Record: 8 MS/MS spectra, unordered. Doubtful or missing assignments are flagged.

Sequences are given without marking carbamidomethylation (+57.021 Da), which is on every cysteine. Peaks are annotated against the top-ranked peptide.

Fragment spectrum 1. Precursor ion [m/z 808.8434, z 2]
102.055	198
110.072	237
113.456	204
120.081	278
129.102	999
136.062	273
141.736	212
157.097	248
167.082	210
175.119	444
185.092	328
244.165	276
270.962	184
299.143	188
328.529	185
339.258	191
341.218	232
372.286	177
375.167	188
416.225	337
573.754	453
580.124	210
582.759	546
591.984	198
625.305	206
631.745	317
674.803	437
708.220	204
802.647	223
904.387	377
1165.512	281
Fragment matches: no assignments
Proposed peptide: unassigned
Neutral mass: 1615.672 Da

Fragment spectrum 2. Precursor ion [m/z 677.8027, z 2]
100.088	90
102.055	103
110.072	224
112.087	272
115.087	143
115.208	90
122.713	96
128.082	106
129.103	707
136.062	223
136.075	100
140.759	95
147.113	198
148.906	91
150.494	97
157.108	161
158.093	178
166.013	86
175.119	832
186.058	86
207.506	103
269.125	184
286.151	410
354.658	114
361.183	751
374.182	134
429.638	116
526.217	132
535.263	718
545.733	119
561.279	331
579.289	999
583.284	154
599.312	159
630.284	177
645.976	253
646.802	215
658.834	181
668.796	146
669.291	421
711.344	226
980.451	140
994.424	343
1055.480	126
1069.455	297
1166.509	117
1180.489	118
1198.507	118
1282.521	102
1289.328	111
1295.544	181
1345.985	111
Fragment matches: no assignments
Proposed peptide: unassigned
Neutral mass: 1353.591 Da

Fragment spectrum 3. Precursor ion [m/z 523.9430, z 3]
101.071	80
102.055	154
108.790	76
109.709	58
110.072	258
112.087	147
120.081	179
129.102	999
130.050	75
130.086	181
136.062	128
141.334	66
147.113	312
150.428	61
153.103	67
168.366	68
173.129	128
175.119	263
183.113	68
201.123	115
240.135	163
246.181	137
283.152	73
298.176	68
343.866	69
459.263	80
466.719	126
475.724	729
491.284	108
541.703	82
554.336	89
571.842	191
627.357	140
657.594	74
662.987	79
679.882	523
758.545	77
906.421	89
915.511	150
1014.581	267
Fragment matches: 147.113 = y1, 246.181 = y2, 201.123 = b2, 129.102 = y1-H2O, 130.086 = y1-NH3, 915.511 = y8-H3PO4, 1014.581 = y9-H3PO4, 571.842 = y10-H3PO4²⁺, 679.882 = y12-H3PO4²⁺, 183.113 = b2-H2O, 627.357 = b6-NH3, 173.129 = a2, 491.284 = p-H3PO4³⁺, 102.055 = imm. E
Proposed peptide: LSEKVSEKET(+79.97)IVK (toss-up); LSEKVS(+79.97)EKETIVK (toss-up)
Taxon: Homo sapiens | Neutral mass: 1568.807 Da

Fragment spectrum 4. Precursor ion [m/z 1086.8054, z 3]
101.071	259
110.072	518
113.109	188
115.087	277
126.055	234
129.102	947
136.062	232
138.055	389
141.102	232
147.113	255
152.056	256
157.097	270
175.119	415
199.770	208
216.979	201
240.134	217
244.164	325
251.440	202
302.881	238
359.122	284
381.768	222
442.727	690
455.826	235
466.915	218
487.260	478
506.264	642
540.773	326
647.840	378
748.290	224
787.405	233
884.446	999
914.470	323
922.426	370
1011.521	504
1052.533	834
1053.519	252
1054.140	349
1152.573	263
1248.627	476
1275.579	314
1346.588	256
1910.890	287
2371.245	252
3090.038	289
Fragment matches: no assignments
Proposed peptide: none found
Neutral mass: 3257.394 Da

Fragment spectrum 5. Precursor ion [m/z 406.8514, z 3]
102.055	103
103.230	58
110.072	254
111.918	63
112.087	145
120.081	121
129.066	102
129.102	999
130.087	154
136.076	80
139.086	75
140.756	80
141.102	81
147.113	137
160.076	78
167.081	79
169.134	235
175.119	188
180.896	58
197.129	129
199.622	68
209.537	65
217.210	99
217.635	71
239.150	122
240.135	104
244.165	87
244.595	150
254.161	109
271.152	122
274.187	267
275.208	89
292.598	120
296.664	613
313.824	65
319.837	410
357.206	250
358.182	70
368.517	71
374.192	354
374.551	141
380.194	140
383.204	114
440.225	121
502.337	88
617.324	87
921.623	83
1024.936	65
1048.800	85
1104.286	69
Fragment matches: no assignments
Proposed peptide: unknown
Neutral mass: 1217.532 Da

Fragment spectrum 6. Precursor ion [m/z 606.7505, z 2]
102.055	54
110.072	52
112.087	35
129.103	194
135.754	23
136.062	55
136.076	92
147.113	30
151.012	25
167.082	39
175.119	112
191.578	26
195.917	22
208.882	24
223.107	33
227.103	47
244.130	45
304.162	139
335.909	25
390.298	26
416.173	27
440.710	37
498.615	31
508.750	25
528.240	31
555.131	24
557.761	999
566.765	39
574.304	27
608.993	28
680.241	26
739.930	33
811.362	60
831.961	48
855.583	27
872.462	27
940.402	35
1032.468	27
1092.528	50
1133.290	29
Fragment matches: no assignments
Proposed peptide: none found
Neutral mass: 1211.486 Da

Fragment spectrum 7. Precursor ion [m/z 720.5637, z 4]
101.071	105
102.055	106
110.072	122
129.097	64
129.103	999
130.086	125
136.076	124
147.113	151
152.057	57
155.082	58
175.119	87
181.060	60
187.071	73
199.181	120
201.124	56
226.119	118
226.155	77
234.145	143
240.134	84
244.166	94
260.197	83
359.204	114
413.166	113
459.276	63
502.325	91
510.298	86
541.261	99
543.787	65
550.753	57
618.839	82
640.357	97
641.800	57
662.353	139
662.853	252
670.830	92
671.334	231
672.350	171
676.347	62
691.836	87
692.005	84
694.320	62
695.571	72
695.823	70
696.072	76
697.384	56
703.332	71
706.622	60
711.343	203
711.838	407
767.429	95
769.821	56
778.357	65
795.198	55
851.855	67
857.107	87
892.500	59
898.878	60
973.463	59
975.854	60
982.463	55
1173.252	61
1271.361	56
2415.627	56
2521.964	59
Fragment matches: no assignments
Proposed peptide: unknown
Neutral mass: 2878.226 Da

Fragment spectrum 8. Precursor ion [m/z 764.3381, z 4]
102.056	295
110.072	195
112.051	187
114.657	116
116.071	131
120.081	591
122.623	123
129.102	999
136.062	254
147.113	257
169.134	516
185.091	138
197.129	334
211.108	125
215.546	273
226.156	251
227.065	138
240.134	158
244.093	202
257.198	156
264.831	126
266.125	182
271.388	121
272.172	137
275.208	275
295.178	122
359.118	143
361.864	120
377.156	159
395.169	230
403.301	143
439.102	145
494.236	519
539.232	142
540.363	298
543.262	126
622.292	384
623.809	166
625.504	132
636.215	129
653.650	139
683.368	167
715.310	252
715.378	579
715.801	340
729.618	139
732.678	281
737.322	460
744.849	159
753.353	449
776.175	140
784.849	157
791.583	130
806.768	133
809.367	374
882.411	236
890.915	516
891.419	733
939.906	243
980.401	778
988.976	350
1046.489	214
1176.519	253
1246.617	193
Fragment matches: 147.113 = y1, 275.208 = y2, 403.301 = y3, 540.363 = y4, 939.906 = y16²⁺, 266.125 = b2, 395.169 = b3, 494.236 = b4, 622.292 = b5, 737.322 = b6, 980.401 = b8, 539.232 = b9²⁺, 1176.519 = b10, 129.102 = y1-H2O, 257.198 = y2-H2O, 1246.617 = y11-H3PO4, 623.809 = y11-H3PO4²⁺, 753.353 = y14-H3PO4²⁺, 890.915 = y16-H3PO4²⁺, 988.976 = y18-H3PO4²⁺, 1046.489 = y19-H3PO4²⁺, 377.156 = b3-H2O, 169.134 = internal PV-CO, 197.129 = internal PV, 244.093 = internal QD, 359.118 = internal DQD, 102.056 = imm. E, 110.072 = imm. H, 120.081 = imm. F, 891.419 = y16-H3PO4²⁺+i
Proposed peptide: HQEVQDQDPVFQGSDSSGYQS(+79.97)DHKKK (toss-up); HQEVQDQDPVFQGSDSS(+79.97)GYQSDHKKK (long shot); HQEVQDQDPVFQGSDS(+79.97)SGYQSDHKKK (long shot)
Taxon: Homo sapiens | Neutral mass: 3053.323 Da

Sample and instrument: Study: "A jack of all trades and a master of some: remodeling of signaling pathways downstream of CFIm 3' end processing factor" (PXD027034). Taxonomy: Homo sapiens. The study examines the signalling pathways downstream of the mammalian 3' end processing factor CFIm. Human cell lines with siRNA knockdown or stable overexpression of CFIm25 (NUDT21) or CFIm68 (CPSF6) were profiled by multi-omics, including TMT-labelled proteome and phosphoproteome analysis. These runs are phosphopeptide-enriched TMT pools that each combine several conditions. MS/MS acquired on Q Exactive HF.